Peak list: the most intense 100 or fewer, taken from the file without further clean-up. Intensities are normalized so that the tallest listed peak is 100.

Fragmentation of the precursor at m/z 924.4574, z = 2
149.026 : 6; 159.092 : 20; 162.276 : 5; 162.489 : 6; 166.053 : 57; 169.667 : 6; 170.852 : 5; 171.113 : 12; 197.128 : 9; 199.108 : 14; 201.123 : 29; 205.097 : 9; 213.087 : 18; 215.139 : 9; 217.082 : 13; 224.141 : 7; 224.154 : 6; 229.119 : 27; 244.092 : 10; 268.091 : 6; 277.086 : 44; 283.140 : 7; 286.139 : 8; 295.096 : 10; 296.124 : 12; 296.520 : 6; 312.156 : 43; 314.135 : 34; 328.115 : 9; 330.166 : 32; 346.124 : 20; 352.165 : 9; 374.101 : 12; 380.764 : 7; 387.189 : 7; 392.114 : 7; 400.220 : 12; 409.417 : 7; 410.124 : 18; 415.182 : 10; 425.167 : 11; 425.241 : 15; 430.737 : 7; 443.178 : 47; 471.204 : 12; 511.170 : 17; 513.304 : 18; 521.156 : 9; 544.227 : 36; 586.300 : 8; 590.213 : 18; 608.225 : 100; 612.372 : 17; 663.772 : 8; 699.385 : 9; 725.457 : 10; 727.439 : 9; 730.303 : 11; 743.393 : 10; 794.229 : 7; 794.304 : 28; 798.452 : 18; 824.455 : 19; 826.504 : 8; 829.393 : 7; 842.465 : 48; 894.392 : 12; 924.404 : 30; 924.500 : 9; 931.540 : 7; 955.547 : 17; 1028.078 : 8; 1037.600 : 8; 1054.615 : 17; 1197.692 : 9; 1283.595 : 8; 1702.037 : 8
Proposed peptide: DLTIGDKVIVWPTDEM[Oxidation], 99%
Monoisotopic mass: 1846.9023 Da | Error: -1.1 ppm | Explained intensity: 67% | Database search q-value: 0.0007 | Taxon: Caenorhabditis elegans | Specificity: one end was not made by the enzyme | Residues whose order the peaks leave open: D1-L2, I4-K7
Explained peaks:
m/z 166.053: y1
m/z 295.096: y2
m/z 410.124: y3
m/z 511.170: y4
m/z 608.225: y5
m/z 794.304: y6
m/z 229.119: b2
m/z 330.166: b3
m/z 743.393: b7
m/z 842.465: b8
m/z 955.547: b9
m/z 1054.615: b10
m/z 277.086: y2-H2O
m/z 346.124: y3-CH4SO
m/z 392.114: y3-H2O
m/z 544.227: y5-CH4SO
m/z 590.213: y5-H2O
m/z 730.303: y6-CH4SO
m/z 312.156: b3-H2O
m/z 425.241: b4-H2O
m/z 824.455: b8-H2O
m/z 201.123: a2
m/z 171.113: int(IG)
m/z 197.128: int(LT-H2O)
m/z 199.108: int(PT)
m/z 215.139: int(LT)
m/z 217.082: int(TD)
m/z 286.139: int(IGD)
m/z 296.124: int(PTD-H2O)
m/z 314.135: int(PTD)
m/z 387.189: int(TIGD)
m/z 400.220: int(GDKV)
m/z 443.178: int(PTDE)
m/z 159.092: Imm-W

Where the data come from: The specimen is from Caenorhabditis elegans. The sample: strain: syp-4::ha(ie29); gfp::cosa-1(meIs8); genotype: HA-tagged SYP-4, GFP-tagged COSA-1; material: meiotic nuclei from germline; time: young adult (48 hours after L1); medium: peptone-enriched nematode growth medium with E. coli OP50; treatment: bait: anti-HA antibody (SYP-4::HA); extract: anti-HA immunoprecipitation, in-gel digestion. The peptides come from proteins digested with chymotrypsin.